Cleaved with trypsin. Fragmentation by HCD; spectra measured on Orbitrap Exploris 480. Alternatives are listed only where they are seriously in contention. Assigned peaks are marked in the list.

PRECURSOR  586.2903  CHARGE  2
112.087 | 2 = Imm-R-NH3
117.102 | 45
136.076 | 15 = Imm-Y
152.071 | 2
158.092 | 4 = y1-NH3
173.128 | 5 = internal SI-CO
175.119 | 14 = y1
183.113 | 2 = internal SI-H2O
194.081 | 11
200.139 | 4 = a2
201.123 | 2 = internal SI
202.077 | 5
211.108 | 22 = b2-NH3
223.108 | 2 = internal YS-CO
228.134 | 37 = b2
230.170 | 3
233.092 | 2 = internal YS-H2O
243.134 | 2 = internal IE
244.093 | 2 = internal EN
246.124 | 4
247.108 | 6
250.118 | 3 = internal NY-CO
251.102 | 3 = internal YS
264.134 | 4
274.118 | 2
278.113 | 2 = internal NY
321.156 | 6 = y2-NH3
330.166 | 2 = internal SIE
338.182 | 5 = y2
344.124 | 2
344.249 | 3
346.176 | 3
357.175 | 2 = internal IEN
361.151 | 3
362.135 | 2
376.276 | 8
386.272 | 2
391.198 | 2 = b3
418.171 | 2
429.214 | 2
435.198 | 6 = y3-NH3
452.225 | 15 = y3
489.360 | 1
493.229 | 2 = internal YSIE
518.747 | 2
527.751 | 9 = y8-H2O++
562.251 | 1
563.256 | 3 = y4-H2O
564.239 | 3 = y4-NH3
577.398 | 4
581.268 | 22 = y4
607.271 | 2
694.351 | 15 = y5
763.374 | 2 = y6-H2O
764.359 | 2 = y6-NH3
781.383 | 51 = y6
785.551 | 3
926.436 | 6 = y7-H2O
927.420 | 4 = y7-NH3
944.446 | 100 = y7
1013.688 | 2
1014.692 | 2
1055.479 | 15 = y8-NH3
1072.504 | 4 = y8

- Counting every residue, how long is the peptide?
  Its length is 9 residues.

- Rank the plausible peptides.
  1) VQYSIENYR, very strong

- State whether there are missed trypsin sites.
  No missed cleavages.

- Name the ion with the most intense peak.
  m/z 944.446 corresponds to y7, i.e. the last 7 residues (YSIENYR), charge 1+.

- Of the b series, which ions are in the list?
  b2 and b3.

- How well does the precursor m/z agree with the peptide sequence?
  Referenced to the computed m/z of 586.2907, the error is -0.8 ppm.